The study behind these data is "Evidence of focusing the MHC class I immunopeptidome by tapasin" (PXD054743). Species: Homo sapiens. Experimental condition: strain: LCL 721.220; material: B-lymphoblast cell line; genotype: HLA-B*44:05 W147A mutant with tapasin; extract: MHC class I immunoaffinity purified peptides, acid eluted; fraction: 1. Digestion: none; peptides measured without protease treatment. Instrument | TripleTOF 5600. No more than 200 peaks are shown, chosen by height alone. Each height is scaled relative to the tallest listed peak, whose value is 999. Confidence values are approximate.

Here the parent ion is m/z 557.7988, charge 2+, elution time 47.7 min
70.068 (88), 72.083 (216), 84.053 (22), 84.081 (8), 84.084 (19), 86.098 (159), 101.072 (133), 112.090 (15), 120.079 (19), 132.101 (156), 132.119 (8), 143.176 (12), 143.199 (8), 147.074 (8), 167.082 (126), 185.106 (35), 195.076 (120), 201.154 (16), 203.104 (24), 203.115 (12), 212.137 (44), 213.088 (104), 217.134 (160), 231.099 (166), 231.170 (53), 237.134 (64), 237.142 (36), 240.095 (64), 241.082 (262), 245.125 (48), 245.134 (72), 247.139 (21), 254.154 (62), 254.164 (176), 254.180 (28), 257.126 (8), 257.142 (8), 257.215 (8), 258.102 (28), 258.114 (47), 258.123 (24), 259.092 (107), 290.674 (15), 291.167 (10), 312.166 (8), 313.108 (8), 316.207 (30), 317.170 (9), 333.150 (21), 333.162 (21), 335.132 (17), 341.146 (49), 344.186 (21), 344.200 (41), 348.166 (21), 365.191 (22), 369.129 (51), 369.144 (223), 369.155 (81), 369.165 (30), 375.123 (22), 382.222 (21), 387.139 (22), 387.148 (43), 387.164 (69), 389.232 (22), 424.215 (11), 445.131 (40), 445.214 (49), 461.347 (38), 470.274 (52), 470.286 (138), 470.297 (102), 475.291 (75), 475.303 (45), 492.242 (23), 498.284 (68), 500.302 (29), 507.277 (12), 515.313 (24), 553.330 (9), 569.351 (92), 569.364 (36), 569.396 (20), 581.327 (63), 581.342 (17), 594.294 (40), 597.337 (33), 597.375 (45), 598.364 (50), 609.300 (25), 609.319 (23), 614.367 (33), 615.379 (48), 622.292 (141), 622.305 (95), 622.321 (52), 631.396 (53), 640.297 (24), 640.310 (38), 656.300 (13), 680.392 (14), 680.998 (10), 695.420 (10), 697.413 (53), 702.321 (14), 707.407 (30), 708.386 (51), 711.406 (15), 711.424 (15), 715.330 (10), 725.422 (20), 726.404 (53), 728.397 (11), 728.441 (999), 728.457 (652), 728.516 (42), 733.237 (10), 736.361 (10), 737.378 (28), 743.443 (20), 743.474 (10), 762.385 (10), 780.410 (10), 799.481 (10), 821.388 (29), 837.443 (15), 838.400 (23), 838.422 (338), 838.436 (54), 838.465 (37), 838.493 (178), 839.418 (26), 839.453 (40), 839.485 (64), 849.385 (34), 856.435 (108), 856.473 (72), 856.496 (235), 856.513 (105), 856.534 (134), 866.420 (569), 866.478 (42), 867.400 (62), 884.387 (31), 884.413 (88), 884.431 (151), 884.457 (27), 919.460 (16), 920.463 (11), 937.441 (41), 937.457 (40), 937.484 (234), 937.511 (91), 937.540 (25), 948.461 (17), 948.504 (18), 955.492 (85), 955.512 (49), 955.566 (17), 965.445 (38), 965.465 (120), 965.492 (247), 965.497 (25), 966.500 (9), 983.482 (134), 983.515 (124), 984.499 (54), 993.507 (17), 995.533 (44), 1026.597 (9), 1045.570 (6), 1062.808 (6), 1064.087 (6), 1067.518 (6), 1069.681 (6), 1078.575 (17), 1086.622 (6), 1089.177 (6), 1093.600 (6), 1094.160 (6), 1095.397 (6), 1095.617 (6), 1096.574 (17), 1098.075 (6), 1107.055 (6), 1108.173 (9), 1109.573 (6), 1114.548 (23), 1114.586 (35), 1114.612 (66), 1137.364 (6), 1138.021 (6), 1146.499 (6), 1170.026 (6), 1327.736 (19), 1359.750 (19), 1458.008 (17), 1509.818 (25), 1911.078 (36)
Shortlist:
* EEQPRPFVL (99%)
Chemical formula: C51H79N13O15 | Calculated mass: 1113.5819 Da | Explained intensity: 41% | Cleavages seen: 6 of 8 | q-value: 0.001 | From protein: Sorting nexin-25 (SNX25, Q9H3E2) | Residues: 82-90 | Stretches of unproven order: P6-F7
Explained peaks: immonium P (70.068), immonium V (72.083), immonium L/I (86.098), immonium Q (101.072), immonium F (120.079), y1 (132.101), a2 (231.099), y2 (231.170), b2-H2O (241.082), b2 (259.092), b3-H2O (369.144), int(QPR) (382.222), b3 (387.148), y4 (475.291), b8(2+) (492.242), int(PRPF) (498.284), y5-NH3 (614.367), b5-H2O (622.292), y5 (631.396), b5 (640.310), y6-NH3 (711.424), y6 (728.441), y7-NH3 (839.485), a7 (856.435), y7 (856.496), b7-H2O (866.420), b7-NH3 (867.400), b7 (884.431), a8 (955.492), b8-H2O (965.492), b8-H2O iso1 (966.500), b8 (983.482), prec (1114.586)